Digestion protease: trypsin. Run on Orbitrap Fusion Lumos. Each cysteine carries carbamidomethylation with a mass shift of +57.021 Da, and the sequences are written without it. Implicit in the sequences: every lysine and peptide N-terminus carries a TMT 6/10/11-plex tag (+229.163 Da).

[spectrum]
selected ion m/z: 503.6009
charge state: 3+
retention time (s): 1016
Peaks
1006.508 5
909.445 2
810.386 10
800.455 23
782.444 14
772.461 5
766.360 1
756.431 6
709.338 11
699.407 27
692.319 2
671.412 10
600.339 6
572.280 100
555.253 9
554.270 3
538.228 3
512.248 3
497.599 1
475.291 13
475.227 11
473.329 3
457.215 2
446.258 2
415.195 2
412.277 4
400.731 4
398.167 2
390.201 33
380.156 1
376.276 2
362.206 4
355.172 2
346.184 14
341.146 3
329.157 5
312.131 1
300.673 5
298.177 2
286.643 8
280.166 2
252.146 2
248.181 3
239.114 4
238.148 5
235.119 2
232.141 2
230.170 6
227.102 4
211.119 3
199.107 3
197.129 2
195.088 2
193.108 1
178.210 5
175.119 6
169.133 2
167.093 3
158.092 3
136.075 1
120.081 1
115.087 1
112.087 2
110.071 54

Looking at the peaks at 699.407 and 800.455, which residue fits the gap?
A residue mass of 101.048, that of threonine (T), matches the observed gap of 101.048.

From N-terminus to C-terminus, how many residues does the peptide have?
Residue count: 11.

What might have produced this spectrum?
  CLPVTHPENGR (99%)

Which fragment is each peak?
- 175.119: y1
- 232.141: y2
- 346.184: y3
- 475.227: y4
- 572.280: y5
- 286.643: y5++
- 709.338: y6
- 355.172: y6++
- 810.386: y7
- 1006.508: y9
- 390.201: b1
- 600.339: b3
- 699.407: b4
- 800.455: b5
- 158.092: y1-NH3
- 329.157: y3-NH3
- 457.215: y4-H2O
- 554.270: y5-H2O
- 555.253: y5-NH3
- 782.444: b5-H2O
- 362.206: a1
- 475.291: a2
- 671.412: a4
- 772.461: a5
- 497.599: prec-H2O+++
- 169.133: int PV-CO
- 197.129: int PV
- 199.107: int PE-CO
- 211.119: int TH-CO
- 227.102: int PE
- 235.119: int HP
- 239.114: int TH
- 280.166: int PVT-H2O
- 298.177: int PVT
- 341.146: int PEN
- 398.167: int PENG
- 110.071: immonium H
- 112.087: immonium R-NH3
- 230.170: whole tag

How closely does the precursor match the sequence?
The mass error is +2.7 ppm, as the calculated m/z is 503.5996.

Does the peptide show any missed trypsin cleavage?
It has none.